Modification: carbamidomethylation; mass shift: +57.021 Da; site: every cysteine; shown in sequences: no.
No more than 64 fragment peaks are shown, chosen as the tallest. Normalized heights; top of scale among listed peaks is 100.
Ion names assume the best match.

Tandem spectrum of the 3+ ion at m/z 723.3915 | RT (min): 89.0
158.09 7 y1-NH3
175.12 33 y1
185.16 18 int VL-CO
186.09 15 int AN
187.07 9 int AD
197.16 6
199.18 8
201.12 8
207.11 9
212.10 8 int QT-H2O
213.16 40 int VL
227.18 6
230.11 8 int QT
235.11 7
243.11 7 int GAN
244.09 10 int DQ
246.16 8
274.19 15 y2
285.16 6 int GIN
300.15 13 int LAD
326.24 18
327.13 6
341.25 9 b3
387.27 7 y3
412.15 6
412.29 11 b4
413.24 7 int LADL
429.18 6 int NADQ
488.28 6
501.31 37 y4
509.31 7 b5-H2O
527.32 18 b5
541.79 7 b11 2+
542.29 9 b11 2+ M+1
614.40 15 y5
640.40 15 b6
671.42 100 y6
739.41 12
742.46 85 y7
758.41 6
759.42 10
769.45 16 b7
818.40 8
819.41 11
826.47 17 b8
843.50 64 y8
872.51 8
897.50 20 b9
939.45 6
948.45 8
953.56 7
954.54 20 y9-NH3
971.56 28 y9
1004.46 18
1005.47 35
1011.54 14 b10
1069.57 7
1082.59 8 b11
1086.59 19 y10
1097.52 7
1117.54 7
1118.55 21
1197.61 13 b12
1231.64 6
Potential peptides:
  KVLADLEGANADQTAGINIVR | firm
PTMs: none; Chemical formula: C92H158N28O32; Theoretical neutral mass: 2167.1597 Da; Precursor mass error: -3.2 ppm; Intensity explained: 74%; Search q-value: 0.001; From protein: Chaperonin GroEL (groEL, Q5LV15); Organism: Ruegeria pomeroyi

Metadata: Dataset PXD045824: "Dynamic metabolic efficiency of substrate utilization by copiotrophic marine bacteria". Species in the dataset: Alteromonas macleodii and Ruegeria pomeroyi DSS-3. The sample: strain: DSS-3; material: cells; medium: acetate. The digestion used trypsin. The peptides were measured on Orbitrap Fusion.